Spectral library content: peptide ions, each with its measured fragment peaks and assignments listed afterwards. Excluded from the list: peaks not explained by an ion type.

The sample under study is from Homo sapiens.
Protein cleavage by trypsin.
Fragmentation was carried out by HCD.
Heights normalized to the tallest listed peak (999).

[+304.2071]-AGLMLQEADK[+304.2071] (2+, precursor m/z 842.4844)
- 242.149 | 49 (LQ internal)
- 258.107 | 38 (QE internal)
- 302.151 | 63 (GLM internal)
- 305.216 | 416 (intact tag)
- 348.258 | 173 (a1)
- 373.188 | 43 (MLQ internal)
- 376.253 | 506 (b1)
- 433.275 | 398 (b2)
- 444.170 | 39 (QEAD internal)
- 451.321 | 901 (y1)
- 518.363 | 369 (a3)
- 546.358 | 857 (b3)
- 566.348 | 386 (y2)
- 637.385 | 430 (y3)
- 649.403 | 127 (a4)
- 677.399 | 999 (b4)
- 748.420 | 72 (y4-H2O)
- 762.489 | 86 (a5)
- 766.427 | 368 (y4)
- 790.482 | 546 (b5)
- 833.473 | 54 (precursor-H2O++)
- 833.969 | 69 (precursor-NH3++)
- 876.472 | 61 (y5-H2O)
- 877.464 | 142 (y5-NH3)
- 890.541 | 70 (a6)
- 894.485 | 325 (y5)
- 918.540 | 457 (b6)
- 1007.569 | 275 (y6)
- 1019.583 | 49 (a7)
- 1047.584 | 422 (b7)
- 1118.620 | 183 (b8)
- 1138.610 | 192 (y7)
- 1233.645 | 319 (b9)
- 1308.716 | 133 (y9)
Probability correct: 99%

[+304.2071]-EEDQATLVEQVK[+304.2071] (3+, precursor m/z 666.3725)
- 185.165 | 43 (LV-CO internal)
- 187.144 | 77 (TL-CO internal)
- 197.128 | 85 (TL-H2O internal)
- 201.123 | 50 (VE-CO internal)
- 213.159 | 43 (LV internal)
- 215.139 | 64 (TL internal)
- 229.118 | 73 (VE internal)
- 240.098 | 83 (EQ-H2O internal)
- 244.093 | 52 (DQ internal)
- 258.109 | 64 (EQ internal)
- 305.215 | 123 (intact tag)
- 434.257 | 151 (b1)
- 451.320 | 999 (y1)
- 550.388 | 425 (y2)
- 563.300 | 166 (b2)
- 661.420 | 102 (y3-NH3)
- 678.327 | 413 (b3)
- 678.443 | 158 (y3)
- 789.473 | 65 (y4-H2O)
- 806.384 | 327 (b4)
- 807.490 | 237 (y4)
- 877.421 | 264 (b5)
- 906.556 | 98 (y5)
- 960.458 | 539 (b6-H2O)
- 978.468 | 306 (b6)
- 1073.545 | 61 (b7-H2O)
- 1091.550 | 105 (b7)
- 1190.629 | 41 (b8)
Probability correct: 99%

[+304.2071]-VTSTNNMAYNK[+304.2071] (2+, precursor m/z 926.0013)
- 305.215 | 537 (intact tag)
- 376.288 | 418 (a1)
- 404.283 | 999 (b1)
- 451.322 | 500 (y1)
- 505.332 | 337 (b2)
- 565.362 | 507 (y2)
- 592.362 | 106 (b3)
- 728.425 | 385 (y3)
- 799.467 | 359 (y4)
- 807.451 | 149 (b5)
- 893.502 | 92 (a6)
- 921.497 | 347 (b6)
- 930.495 | 95 (y5)
- 1052.538 | 234 (b7)
- 1123.580 | 164 (b8)
- 1259.634 | 145 (y8)
- 1260.645 | 194 (y8 M+1)
- 1286.634 | 102 (b9)
- 1287.641 | 142 (b9 M+1)
Probability correct: 99%